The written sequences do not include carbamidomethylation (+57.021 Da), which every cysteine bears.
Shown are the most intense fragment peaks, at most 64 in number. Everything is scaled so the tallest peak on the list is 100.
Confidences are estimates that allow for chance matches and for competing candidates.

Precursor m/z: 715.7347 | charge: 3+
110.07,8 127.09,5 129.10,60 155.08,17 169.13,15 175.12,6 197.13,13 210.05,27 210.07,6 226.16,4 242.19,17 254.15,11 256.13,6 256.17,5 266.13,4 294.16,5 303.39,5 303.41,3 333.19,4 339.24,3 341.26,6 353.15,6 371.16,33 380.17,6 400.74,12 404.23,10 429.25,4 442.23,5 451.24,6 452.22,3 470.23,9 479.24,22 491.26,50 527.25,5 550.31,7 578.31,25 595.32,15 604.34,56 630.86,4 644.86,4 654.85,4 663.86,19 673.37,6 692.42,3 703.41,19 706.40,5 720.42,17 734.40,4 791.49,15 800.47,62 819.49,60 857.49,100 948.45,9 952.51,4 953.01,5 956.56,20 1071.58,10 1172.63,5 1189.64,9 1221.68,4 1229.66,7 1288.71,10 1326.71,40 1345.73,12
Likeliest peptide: LKVNAGHVPGTDVGPVISAASR
Assignment confidence: confident, 99%
PTMs: none
Chemical formula: C93H157N29O29
Calculated mass: 2144.1702 Da
Bonds covered: 16 of 21
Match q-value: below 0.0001
Precursor neutral mass: 2144.182 Da
Order not fixed by the main ion series: L1-K2, N4-H7, A20-S21
Ions assigned:
m/z 857.49: y9
m/z 800.47: y8
m/z 819.49: b8
m/z 604.34: y6
m/z 491.26: y5
m/z 1326.71: y14
m/z 371.16: internal-PGTD
m/z 578.31: y12-NH3^2
m/z 956.56: y10
m/z 703.41: y7
m/z 663.86: y14^2
m/z 720.42: b7
m/z 242.19: b2
m/z 155.08: internal-PG
m/z 169.13: internal-VP-CO
m/z 791.49: a8
m/z 595.32: b12^2
m/z 197.13: internal-VP
m/z 400.74: y8^2
m/z 1345.73: b14
m/z 254.15: internal-VPG
m/z 1288.71: b13
m/z 1071.58: y11
m/z 404.23: y4
m/z 1189.64: b12
m/z 470.23: internal-PGTDV
m/z 110.07: immonium H
m/z 1229.66: y13
m/z 380.17: internal-NAGH
m/z 673.37: b14^2
m/z 256.13: internal-PGT
m/z 341.26: b3
m/z 175.12: y1
m/z 953.01: y20^2 13C
m/z 527.25: internal-PGTDVG
m/z 1172.63: y12
m/z 127.09: internal-PG-CO
m/z 294.16: internal-GHV
m/z 333.19: y3
m/z 654.85: y14-H2O^2
m/z 644.86: b13^2
m/z 952.51: y20^2
m/z 266.13: internal-AGH
m/z 429.25: y9^2
m/z 692.42: a7

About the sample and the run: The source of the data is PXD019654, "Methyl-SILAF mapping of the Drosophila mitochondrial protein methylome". The material is from Drosophila melanogaster. Proteolytic enzyme: trypsin. Peptide fragmentation: HCD.